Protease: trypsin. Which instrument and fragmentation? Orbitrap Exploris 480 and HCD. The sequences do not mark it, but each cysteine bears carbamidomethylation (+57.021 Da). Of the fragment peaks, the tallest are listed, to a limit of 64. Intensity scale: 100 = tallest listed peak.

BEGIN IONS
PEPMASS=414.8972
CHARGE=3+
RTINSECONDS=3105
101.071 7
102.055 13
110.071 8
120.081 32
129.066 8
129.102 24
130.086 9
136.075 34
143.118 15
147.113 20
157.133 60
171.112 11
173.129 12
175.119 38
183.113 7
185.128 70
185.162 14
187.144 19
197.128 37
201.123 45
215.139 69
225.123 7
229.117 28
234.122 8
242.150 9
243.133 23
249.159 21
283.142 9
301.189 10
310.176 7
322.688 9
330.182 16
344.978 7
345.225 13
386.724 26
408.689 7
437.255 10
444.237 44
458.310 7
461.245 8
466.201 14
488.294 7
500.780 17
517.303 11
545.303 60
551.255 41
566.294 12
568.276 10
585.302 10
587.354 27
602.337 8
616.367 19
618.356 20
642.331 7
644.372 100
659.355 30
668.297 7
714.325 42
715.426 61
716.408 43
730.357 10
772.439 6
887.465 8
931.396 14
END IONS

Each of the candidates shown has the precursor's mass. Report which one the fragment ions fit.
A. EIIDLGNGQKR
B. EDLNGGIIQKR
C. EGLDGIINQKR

Option: A; peptide: EIIDLGNGQKR.

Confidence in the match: 99%
Explained peaks:
101.071: Imm-Q
102.055: a1
175.119: y1
215.139: a2
225.123: b2-H2O
243.133: b2
330.182: y6²⁺
386.724: y7²⁺
444.237: y8²⁺
488.294: y4
500.780: y9²⁺
585.302: y5-NH3
602.337: y5
642.331: y6-NH3
659.355: y6
772.439: y7
887.465: y8